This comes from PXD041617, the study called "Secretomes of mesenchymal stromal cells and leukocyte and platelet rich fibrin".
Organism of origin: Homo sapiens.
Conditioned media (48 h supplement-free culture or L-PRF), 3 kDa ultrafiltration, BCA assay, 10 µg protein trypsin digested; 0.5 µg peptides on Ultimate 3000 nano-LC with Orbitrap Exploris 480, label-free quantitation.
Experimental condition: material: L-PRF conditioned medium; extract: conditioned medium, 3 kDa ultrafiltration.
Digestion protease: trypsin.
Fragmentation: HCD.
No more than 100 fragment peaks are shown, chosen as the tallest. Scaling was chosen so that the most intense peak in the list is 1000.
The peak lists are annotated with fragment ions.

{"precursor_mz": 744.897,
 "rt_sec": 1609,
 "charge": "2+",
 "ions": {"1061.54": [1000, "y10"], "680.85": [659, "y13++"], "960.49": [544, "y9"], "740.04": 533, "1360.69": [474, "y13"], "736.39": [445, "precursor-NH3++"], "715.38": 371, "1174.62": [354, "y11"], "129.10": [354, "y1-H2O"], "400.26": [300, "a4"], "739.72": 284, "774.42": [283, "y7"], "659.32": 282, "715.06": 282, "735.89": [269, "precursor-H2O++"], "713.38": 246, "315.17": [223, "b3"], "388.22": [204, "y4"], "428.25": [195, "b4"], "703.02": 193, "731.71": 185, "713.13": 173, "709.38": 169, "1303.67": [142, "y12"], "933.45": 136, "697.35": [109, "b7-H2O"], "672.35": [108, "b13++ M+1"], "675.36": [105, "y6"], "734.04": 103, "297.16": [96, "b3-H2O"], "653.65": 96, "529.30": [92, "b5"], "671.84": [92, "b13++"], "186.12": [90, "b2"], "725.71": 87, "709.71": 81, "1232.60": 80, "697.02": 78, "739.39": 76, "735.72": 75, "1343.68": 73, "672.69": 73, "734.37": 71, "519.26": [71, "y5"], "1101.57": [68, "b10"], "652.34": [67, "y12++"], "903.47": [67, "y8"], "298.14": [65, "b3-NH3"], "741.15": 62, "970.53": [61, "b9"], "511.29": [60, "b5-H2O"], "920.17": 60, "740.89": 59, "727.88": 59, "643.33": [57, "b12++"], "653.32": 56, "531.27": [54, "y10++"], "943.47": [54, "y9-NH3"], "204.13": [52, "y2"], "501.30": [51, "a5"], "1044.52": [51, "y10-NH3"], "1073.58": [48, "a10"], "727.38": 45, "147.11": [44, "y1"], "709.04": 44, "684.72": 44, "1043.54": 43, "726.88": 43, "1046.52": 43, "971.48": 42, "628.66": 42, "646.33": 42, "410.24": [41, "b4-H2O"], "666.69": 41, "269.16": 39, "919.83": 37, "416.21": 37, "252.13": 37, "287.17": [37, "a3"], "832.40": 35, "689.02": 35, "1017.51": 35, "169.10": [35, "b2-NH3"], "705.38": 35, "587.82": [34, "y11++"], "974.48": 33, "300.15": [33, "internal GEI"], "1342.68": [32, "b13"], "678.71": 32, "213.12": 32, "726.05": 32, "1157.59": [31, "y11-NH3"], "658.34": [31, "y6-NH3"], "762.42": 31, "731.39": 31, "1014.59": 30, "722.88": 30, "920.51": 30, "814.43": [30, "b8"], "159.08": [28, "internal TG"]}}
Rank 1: KGEITGEVRMPSGK, probability 0.50; else KGELTGEVRMPSGK, probability 0.50
The sequence fits with Ile and with Leu.
Neutral mass: 1487.779 Da